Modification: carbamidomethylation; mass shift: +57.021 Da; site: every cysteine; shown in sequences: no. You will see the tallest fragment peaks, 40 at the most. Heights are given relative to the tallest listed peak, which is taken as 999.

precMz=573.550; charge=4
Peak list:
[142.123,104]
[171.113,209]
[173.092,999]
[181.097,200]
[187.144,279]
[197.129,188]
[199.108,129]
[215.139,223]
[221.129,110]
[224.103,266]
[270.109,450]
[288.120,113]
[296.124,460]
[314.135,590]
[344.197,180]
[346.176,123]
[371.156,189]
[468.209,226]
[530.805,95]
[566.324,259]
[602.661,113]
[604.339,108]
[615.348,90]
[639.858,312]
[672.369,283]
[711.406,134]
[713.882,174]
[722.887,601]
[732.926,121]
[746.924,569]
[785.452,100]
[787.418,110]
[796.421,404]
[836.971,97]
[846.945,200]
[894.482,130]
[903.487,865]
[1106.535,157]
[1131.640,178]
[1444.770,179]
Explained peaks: 173.092 [y2], 288.120 [y3], 215.139 [b2], 711.406 [b12++], 746.924 [b13++], 903.487 [b16++], 602.661 [b16+++], 270.109 [y3-H2O], 371.156 [y4-H2O], 468.209 [y5-H2O], 197.129 [b2-H2O], 344.197 [b3-H2O], 836.971 [b15-H2O++], 894.482 [b16-H2O++], 187.144 [a2], 171.113 [PT-CO internal], 181.097 [PT-H2O internal], 199.108 [PT internal], 296.124 [PTD-H2O internal], 314.135 [PTD internal], 346.176 [TFP internal]
Plausible peptides:
* ITFPLKQQRHTAAPTDPTDGP | highly likely
PTMs: none
Theoretical neutral mass: 2290.1706 Da
Bonds covered: 6 of 20
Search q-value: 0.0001
Source protein: Proteolipid protein 2 (Plp2, Q9R1Q7)
Residues: 132-152
Residues whose order the peaks leave open: I1-T2, F3-A12, P14-D16, P17-T18, G20-P21

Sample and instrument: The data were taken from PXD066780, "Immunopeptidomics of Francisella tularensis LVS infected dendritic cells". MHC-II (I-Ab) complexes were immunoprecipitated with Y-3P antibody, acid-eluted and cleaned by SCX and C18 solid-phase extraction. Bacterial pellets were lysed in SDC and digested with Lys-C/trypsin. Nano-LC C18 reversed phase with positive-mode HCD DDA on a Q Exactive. Take into account that no protease digestion was applied to these peptides. The spectra were recorded on Q Exactive.